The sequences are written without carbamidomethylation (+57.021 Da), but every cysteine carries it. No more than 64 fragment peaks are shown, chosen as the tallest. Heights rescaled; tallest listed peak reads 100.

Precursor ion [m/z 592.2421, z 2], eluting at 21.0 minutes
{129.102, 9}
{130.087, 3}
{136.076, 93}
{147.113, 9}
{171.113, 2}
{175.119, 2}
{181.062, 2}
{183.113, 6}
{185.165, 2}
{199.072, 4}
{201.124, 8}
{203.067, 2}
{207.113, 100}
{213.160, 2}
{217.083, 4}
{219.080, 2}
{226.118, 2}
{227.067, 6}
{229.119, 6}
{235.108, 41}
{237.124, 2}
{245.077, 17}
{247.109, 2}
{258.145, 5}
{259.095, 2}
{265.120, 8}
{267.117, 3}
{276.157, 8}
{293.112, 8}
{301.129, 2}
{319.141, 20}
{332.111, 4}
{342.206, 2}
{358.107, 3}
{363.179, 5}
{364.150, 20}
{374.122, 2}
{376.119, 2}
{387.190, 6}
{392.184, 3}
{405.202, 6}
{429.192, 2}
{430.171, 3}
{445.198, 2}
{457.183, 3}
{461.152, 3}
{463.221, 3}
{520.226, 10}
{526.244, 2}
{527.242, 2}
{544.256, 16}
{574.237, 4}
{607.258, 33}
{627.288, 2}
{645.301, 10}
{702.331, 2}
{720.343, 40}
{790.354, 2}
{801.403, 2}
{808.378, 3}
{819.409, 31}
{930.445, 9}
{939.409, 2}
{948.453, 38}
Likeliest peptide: EDMYTPQHY (confidence 99%)
PTMs: none
Elemental formula: C52H70N12O18S
Share of listed intensity explained: 29%
Cleavages seen: 5 of 8
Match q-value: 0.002
Cleavage: one end was not made by the enzyme
Peak annotations: 319.141: y2+, 544.256: y4+, 645.301: y5+, 808.378: y6+, 939.409: y7+, 245.077: b2+, 376.119: b3+, 301.129: y2-H2O+, 429.192: y3-H2O+, 430.171: y3-NH3+, 526.244: y4-H2O+, 627.288: y5-H2O+, 790.354: y6-H2O+, 227.067: b2-H2O+, 358.107: b3-H2O+, 217.083: a2+, 363.179: internal PQH, 136.076: immonium Y

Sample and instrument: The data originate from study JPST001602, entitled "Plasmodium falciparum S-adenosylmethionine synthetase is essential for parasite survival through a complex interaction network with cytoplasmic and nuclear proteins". The study characterises S-adenosylmethionine synthetase (PfSAMS) of Plasmodium falciparum with a conditional knockdown and proximity-dependent biotin identification (BioID). Parasite lines expressing PfSAMS fused to GFP-BirA were biotin-labelled, and biotinylated proteins from schizonts or gametocytes were enriched on streptavidin and compared with controls to define the PfSAMS interaction network. Experimental condition: organism: Plasmodium falciparum; strain: NF54; extract: streptavidin pull-down of biotinylated proteins; method: nanoLC-MS/MS Orbitrap Exploris 480 DDA positive mode. Proteins were cut into peptides with trypsin. MS2 fragmentation method: HCD.